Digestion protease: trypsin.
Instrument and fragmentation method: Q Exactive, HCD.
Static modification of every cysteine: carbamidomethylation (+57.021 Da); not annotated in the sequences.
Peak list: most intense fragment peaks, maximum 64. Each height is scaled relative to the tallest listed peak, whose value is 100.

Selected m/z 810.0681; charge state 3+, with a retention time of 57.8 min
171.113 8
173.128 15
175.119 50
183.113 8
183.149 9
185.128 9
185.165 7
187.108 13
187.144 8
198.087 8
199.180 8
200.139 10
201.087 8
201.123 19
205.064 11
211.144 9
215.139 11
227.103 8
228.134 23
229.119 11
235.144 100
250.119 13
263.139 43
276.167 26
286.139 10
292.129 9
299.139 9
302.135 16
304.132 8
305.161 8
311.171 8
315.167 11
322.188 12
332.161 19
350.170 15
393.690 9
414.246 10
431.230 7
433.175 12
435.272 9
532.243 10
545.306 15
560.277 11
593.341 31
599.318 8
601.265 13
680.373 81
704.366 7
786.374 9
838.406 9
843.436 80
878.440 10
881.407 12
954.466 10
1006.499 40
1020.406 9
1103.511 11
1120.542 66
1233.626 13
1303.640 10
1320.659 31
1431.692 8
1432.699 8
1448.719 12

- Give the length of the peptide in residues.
  Its length is 21 residues.

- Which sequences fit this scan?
  YVSVDLGM[+15.9949]VQSLNYYSGTIFR
Certainty: confident

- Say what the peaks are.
  171.113 [internal LG]; 173.128 [internal SL-28]; 175.119 [y1]; 183.113 [internal SL-18]; 187.108 [internal VS]; 187.144 [internal TI-28]; 200.139 [internal VQ-28]; 201.123 [internal SL]; 205.064 [internal GM[+15.9949]]; 215.139 [internal TI]; 228.134 [internal VQ]; 229.119 [internal DL]; 235.144 [a2]; 263.139 [b2]; 286.139 [internal DLG]; 302.135 [internal SVD]; 304.132 [internal GM[+15.9949]V]; 305.161 [y2-17]; 315.167 [internal VQS]; 322.188 [y2]; 332.161 [b3-18]; 350.170 [b3]; 431.230 [b4-18]; 433.175 [internal DLGM[+15.9949]]; 435.272 [y3]; 593.341 [y5]; 680.373 [y6]; 843.436 [y7]; 881.407 [b8]; 1006.499 [y8]; 1103.511 [y9-17]; 1120.542 [y9]; 1233.626 [y10]; 1303.640 [y11-17]; 1320.659 [y11]; 1431.692 [y12-17]; 1432.699 [y12-17 13C]; 1448.719 [y12]

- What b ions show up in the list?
  b2, b3 and b8.

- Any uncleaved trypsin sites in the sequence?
  Zero.